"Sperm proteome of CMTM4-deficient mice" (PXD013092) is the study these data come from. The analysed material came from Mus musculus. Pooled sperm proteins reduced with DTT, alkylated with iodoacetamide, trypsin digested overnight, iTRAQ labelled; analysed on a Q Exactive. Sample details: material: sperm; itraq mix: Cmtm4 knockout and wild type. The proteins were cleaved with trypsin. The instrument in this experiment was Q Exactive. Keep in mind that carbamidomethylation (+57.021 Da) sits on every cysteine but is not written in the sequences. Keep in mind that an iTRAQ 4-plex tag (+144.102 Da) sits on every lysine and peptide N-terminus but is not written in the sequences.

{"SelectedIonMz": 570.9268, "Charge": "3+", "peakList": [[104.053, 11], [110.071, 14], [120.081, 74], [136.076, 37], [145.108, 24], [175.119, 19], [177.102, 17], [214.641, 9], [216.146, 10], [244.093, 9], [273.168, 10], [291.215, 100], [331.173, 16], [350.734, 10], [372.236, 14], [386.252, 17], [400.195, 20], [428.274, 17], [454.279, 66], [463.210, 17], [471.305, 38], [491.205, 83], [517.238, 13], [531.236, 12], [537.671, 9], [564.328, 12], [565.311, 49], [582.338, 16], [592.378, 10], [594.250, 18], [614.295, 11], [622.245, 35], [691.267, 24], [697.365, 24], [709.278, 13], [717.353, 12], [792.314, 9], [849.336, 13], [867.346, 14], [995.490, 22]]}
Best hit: GECMSTGFDQYK
Confidence in the match: 0.99
Also possible: none
Molecular formula: C67[13C]6H111N17[15N]2O24S2; Monoisotopic mass: 1709.7633 Da; Error: -2.7 ppm; Share of listed intensity explained: 70%; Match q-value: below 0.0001; Stretches of unproven order: G1-E2, T6-G7
Peak assignments:
ion	m/z
imm(M)	104.053
imm(F)	120.081
imm(Y)	136.076
whole tag	145.108
internal-DQ	244.093
y1	291.215
b2	331.173
y2	454.279
a3	463.210
b3	491.205
y3-H2O	564.328
y3-NH3	565.311
y3	582.338
a4	594.250
b4	622.245
b5-H2O	691.267
y4	697.365
b5	709.278
b6-H2O	792.314
b7-H2O	849.336
b7	867.346